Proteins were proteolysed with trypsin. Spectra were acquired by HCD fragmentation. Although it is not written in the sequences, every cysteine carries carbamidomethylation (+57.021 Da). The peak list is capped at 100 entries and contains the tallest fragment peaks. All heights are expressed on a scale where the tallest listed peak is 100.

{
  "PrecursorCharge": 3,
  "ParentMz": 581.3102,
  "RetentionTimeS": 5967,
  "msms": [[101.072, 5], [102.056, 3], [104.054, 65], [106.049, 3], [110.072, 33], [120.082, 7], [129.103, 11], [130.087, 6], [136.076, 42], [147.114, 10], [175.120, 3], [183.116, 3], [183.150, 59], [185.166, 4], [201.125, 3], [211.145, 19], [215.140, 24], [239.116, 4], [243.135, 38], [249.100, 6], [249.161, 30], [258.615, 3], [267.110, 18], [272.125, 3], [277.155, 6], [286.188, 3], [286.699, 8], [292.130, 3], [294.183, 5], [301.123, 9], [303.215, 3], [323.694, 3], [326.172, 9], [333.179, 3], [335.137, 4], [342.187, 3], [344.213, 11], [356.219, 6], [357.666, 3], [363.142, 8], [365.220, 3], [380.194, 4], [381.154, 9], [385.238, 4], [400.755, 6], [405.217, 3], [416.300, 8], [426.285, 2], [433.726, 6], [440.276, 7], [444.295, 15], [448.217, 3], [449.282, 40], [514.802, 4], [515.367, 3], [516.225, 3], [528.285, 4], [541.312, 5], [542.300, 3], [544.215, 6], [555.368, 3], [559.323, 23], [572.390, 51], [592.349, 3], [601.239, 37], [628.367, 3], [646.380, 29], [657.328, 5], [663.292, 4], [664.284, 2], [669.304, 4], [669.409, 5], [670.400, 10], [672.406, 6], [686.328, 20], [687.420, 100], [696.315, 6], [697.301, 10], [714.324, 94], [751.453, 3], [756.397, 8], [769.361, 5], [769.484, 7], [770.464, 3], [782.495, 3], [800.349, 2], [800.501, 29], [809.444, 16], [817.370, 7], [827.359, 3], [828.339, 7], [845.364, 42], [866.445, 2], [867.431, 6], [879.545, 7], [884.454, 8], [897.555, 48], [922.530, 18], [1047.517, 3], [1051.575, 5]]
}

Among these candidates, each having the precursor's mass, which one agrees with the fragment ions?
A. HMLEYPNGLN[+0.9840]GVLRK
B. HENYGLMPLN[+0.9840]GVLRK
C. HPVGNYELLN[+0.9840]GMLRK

Answer: B

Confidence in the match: firm
Identified fragments: imm(E) (102.056), imm(M) (104.054), imm(H) (110.072), y(1)-H2O (129.103), y(1)-NH3 (130.087), imm(Y) (136.076), y(1) (147.114), int PL-CO (183.150), int PL (211.145), a(2) (239.116), b(2)-H2O (249.100), b(2) (267.110), int N[+0.9840]GV (272.125), y(2)-NH3 (286.188), y(5)²⁺ (286.699), b(5)²⁺ (301.123), y(2) (303.215), int PLN[+0.9840] (326.172), int NYG (335.137), int LMP (342.187), y(6)²⁺ (344.213), b(6)²⁺ (357.666), b(3)-H2O (363.142), b(3) (381.154), y(7)²⁺ (400.755), y(3) (416.300), int GVLR (426.285), y(8)²⁺ (449.282), y(9)²⁺ (514.802), y(4) (515.367), a(4) (516.225), b(4) (544.215), y(5)-NH3 (555.368), y(5) (572.390), b(5) (601.239), a(6) (686.328), y(6) (687.420), b(6)-H2O (696.315), b(6)-NH3 (697.301), b(6) (714.324), y(7) (800.501), a(7) (817.370), b(7)-H2O (827.359), b(7)-NH3 (828.339), b(7) (845.364), y(8) (897.555)